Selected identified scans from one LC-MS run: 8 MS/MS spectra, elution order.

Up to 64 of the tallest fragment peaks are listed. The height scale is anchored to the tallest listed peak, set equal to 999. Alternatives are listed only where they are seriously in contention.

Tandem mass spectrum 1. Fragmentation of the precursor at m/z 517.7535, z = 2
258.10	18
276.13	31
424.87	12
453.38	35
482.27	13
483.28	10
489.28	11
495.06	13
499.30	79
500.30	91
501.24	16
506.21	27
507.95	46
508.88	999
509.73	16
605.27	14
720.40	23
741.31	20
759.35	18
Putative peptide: EGKDVTEEK, 99%
PTMs: none; Precursor mass error: -0.3 ppm; Matched intensity: 77%
Annotated peaks:
ion	m/z
y2	276.13
y4	506.21
y6	720.40
y8^2	453.38
b7	759.35
b7-H2O	741.31
prec-H2O^2	508.88

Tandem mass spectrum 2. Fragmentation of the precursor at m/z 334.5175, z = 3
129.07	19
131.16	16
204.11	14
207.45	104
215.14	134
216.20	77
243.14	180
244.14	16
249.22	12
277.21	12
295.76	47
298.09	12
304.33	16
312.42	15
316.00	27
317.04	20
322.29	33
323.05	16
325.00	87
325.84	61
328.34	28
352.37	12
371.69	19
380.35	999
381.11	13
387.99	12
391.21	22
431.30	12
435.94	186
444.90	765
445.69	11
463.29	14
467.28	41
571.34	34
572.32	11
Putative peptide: IEVNDQKR, 85%; other, 15%
PTMs: none; Precursor mass error: +0.5 ppm; Matched intensity: 75%
Annotated peaks:
ion	m/z
y6^2	380.35
y7^2	444.90
b2	243.14
b5	571.34
y7-H2O^2	435.94
a2	215.14
b5+i	572.32

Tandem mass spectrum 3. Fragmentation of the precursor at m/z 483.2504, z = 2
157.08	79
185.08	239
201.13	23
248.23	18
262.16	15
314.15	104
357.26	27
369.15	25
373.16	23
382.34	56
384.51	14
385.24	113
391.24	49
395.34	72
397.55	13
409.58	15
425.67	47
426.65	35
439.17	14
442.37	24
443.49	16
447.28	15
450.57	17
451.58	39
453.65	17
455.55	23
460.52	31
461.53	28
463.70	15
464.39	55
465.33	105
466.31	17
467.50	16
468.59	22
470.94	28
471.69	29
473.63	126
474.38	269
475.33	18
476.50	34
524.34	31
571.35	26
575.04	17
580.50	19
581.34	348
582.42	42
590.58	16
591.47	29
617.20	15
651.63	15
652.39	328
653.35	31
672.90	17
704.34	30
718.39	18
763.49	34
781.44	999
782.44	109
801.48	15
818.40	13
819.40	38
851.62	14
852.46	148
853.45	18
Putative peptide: LAEAGEFTK, 99%
PTMs: none; Precursor mass error: -0.3 ppm; Matched intensity: 73%
Annotated peaks:
ion	m/z
y3	395.34
y4	524.34
y5	581.34
y6	652.39
y7	781.44
y7^2	391.24
y8	852.46
b2	185.08
b3	314.15
b4	385.24
b5	442.37
b6	571.35
b8	819.40
y7-H2O	763.49
a2	157.08
a4	357.26
prec-H2O^2	474.38
y5+i	582.42
y6+i	653.35
y7+i	782.44
y8+i	853.45

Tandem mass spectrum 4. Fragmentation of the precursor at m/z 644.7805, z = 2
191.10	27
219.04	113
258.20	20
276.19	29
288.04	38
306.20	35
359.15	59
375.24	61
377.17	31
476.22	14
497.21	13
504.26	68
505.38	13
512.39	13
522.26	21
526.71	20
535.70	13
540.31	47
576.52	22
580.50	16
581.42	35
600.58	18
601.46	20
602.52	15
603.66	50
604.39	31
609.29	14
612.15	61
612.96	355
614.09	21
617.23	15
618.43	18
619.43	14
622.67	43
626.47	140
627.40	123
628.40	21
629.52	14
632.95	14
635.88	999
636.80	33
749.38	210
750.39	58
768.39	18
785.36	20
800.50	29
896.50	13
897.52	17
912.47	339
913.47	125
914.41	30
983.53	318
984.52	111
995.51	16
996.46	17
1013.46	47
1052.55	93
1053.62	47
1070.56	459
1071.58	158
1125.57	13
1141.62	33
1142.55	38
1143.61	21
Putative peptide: M[Oxidation]ASAYNMEVEK, 99%
PTMs: oxidation on M1; Precursor mass error: -0.8 ppm; Matched intensity: 74%
Annotated peaks:
ion	m/z
y2	276.19
y3	375.24
y4	504.26
y6	749.38
y7	912.47
y8	983.53
y9	1070.56
y10	1141.62
b2	219.04
b3	306.20
b4	377.17
b5	540.31
b7	785.36
b8	914.41
b9	1013.46
b10	1142.55
y9-H2O	1052.55
b3-H2O	288.04
b4-H2O	359.15
b5-H2O	522.26
a2	191.10
prec-H2O^2	635.88
y4+i	505.38
y6+i	750.39
y7+i	913.47
y8+i	984.52
y9-H2O+i	1053.62
y9+i	1071.58
b10+i	1143.61

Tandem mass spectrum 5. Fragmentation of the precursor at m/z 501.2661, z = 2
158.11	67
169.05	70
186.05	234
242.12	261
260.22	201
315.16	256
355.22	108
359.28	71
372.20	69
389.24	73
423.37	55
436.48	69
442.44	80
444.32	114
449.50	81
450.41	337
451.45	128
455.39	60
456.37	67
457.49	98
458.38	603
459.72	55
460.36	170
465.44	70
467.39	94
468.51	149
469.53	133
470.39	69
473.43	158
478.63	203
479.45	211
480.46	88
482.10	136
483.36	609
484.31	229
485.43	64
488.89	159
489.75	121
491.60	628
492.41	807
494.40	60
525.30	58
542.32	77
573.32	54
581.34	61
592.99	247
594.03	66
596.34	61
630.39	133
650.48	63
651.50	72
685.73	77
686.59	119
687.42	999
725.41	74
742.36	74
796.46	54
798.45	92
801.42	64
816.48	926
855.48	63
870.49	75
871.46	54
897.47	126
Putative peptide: NAEGGIAELK, 99%
PTMs: none; Precursor mass error: -1.3 ppm; Matched intensity: 46%
Annotated peaks:
ion	m/z
y2	260.22
y3	389.24
y4	460.36
y5	573.32
y6	630.39
y7	687.42
y8	816.48
y9^2	444.32
b2	186.05
b3	315.16
b6	542.32
b8	742.36
b9	855.48
y2-H2O	242.12
y8-H2O	798.45
y9-NH3	870.49
b2-NH3	169.05
b4-NH3	355.22
b6-NH3	525.30
b7-NH3	596.34
b8-NH3	725.41
a2	158.11
prec-H2O^2	492.41
y9-NH3+i	871.46

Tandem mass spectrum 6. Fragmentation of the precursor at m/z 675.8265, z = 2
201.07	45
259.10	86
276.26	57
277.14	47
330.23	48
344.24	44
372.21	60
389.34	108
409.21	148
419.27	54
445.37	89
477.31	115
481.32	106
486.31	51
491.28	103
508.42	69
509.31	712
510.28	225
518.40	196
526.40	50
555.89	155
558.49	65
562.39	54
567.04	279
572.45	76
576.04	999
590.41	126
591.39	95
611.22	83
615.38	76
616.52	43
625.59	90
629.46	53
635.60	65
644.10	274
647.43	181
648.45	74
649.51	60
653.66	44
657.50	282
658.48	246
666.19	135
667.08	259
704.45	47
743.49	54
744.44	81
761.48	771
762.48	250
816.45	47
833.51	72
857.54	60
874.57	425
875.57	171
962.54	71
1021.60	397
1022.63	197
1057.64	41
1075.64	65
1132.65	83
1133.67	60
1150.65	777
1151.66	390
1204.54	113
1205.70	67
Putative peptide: TVEM[Oxidation]INEELEK, 99%
PTMs: oxidation on M4; Precursor mass error: -0.0 ppm; Matched intensity: 66%
Annotated peaks:
ion	m/z
y2	276.26
y3	389.34
y4	518.40
y5	647.43
y6	761.48
y7	874.57
y8	1021.60
y9	1150.65
y9^2	576.04
y10^2	625.59
b3	330.23
b4	477.31
b5	590.41
b6	704.45
b7	833.51
b8	962.54
b9	1075.64
b10	1204.54
y5-H2O	629.46
y6-H2O	743.49
y6-NH3	744.44
y7-NH3	857.54
y9-H2O	1132.65
y9-H2O^2	567.04
b5-H2O	572.45
b7-NH3	816.45
b9-H2O	1057.64
a5	562.39
prec-H2O^2	667.08
y5+i	648.45
y6+i	762.48
y7+i	875.57
y8+i	1022.63
y9+i	1151.66
b10+i	1205.70

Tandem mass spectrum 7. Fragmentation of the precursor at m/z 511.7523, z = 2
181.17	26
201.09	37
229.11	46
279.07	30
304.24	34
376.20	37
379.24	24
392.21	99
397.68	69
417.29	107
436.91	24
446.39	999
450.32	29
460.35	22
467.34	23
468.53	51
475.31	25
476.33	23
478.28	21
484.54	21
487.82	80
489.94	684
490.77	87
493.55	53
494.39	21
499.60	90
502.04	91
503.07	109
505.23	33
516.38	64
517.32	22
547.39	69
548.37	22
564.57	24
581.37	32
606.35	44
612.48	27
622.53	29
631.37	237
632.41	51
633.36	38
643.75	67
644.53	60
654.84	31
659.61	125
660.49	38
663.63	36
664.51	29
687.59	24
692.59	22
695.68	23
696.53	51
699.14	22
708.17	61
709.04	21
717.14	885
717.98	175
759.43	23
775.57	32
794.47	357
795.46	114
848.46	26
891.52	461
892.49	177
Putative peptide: MPYDVLER, 99%
PTMs: none; Precursor mass error: -0.2 ppm; Matched intensity: 46%
Annotated peaks:
ion	m/z
y2	304.24
y3	417.29
y4	516.38
y5	631.37
y6	794.47
y7	891.52
y7^2	446.39
b2	229.11
b3	392.21
b5	606.35
b7	848.46
a2	201.09
prec-H2O^2	503.07
y4+i	517.32
y5+i	632.41
y6+i	795.46
y7+i	892.49

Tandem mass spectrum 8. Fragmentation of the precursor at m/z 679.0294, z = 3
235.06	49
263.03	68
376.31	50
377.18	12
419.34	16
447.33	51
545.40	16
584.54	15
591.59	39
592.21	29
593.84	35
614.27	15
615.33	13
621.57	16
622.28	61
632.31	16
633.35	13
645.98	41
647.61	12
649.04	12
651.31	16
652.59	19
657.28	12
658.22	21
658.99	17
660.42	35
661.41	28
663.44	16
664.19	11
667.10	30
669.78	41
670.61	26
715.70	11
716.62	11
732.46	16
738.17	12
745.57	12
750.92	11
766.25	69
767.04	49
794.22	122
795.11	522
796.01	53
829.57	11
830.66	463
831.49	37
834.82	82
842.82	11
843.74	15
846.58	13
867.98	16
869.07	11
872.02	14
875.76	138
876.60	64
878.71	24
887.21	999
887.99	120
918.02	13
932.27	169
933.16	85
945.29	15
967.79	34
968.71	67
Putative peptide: VYLAGGVNSISKDVENELK, 99%
PTMs: none; Precursor mass error: +1.5 ppm; Matched intensity: 56%
Annotated peaks:
ion	m/z
y15^2	795.11
y16^2	830.66
y17^2	887.21
y18^2	968.71
b2	263.03
b3	376.31
b4	447.33
b7	660.42
a2	235.06
b3+i	377.18

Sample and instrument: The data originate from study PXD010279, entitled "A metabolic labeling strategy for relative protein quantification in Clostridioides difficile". The sample was sourced from Clostridioides difficile 630. Recorded for this sample: strain: 630Δerm; material: cells; extract: cytosolic protein fraction; medium: brain heart infusion (BHI) complex medium; time: late exponential phase; internal standard: 15N-labelled cells grown on 15N-CDCM. Proteolysis was carried out with trypsin. The peptide ions were fragmented by CID; the mass spectrometer was LTQ Orbitrap Velos. Fragments were measured at unit resolution, so match them within 0.5 m/z.